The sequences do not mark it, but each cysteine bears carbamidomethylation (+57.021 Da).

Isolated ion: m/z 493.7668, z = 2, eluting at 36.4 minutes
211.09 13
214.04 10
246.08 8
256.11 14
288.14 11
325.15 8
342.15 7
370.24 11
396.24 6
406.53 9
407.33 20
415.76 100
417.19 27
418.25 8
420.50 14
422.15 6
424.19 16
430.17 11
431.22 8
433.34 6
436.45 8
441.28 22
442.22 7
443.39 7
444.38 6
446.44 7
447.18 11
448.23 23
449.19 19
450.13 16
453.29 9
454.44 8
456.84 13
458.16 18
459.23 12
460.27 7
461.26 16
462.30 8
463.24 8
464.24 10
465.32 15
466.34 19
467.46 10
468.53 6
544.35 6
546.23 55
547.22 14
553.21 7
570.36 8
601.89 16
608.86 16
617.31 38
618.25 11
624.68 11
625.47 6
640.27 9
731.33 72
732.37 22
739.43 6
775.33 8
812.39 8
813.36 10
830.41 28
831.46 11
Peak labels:
  256.11 b_3
  288.14 y_2
  342.15 a_4
  370.24 b_4
  415.76 y_7^2
  417.19 y_3
  418.25 y_3 13C
  424.19 b_5-17
  441.28 b_5
  442.22 b_5 13C
  465.32 y_8^2
  546.23 y_4
  547.22 y_4 13C
  553.21 b_6-17
  570.36 b_6
  617.31 y_5
  618.25 y_5 13C
  731.33 y_6
  732.37 y_6 13C
  813.36 y_7-17
  830.41 y_7
  831.46 y_7 13C
Best hit: GVVNAEELR
Estimated confidence: very strong
Mods: none
Molecular formula: C41H71N13O15
Error: -0.2 ppm
Intensity explained: 53%
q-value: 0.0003
Protein's organism: Trypanosoma cruzi
Order taken from the database: L8-R9

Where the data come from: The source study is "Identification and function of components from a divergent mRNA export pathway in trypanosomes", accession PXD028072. The sample analysed here came from Trypanosoma cruzi Dm28c. Conditions of this sample: strain: Dm28c; genotype: wild type. The proteins had been digested by trypsin. Analysis was carried out on LTQ Orbitrap XL ETD. Fragments were measured at unit resolution, so match them within 0.5 m/z.